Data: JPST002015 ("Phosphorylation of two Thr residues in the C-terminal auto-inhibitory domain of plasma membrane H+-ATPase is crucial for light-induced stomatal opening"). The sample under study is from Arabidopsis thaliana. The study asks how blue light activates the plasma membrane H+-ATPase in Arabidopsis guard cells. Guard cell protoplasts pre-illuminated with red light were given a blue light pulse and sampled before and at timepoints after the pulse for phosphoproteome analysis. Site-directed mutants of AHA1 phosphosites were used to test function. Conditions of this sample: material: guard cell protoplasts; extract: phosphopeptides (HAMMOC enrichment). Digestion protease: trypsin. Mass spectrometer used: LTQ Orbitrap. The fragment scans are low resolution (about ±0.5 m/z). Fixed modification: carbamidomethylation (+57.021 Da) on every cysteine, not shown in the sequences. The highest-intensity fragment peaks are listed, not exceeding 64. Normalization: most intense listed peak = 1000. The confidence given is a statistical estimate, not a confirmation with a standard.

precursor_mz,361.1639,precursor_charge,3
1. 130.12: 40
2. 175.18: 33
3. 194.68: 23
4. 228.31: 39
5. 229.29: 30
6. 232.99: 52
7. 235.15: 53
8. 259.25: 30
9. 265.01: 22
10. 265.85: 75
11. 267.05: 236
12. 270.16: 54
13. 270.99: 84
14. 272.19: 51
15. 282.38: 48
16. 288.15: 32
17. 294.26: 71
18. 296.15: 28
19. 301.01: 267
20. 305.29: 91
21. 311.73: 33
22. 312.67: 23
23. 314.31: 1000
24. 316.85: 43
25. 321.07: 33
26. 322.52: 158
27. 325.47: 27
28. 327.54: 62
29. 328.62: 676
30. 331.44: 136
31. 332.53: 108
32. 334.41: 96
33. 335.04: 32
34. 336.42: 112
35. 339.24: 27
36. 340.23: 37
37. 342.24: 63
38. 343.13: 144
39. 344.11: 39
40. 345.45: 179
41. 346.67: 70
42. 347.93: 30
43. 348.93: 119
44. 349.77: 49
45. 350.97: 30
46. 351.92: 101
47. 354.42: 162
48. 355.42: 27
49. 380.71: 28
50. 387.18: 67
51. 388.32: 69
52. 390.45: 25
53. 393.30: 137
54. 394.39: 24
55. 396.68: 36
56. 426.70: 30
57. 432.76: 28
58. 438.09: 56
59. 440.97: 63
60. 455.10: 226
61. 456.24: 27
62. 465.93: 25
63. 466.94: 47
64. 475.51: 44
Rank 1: MRS[Phospho]PHAFR, secure
Intensity explained: 45%
Bonds covered: 4 of 7
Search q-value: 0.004
Taxon: Arabidopsis thaliana
Neutral mass: 1080.470 Da
Residues the ladder does not order: M1-R2, P4-H5, A6-F7
Labelled peaks: 175.18 -> y1, 288.15 -> b2, 305.29 -> y2-NH3 or y5-H2O^2, 314.31 -> y5^2, 328.62 -> precursor-H3PO4^3, 336.42 -> b5-H2O^2, 345.45 -> b5^2, 348.93 -> y6-H3PO4^2, 393.30 -> y3, 394.39 -> y3+i, 455.10 -> b3, 456.24 -> b3+i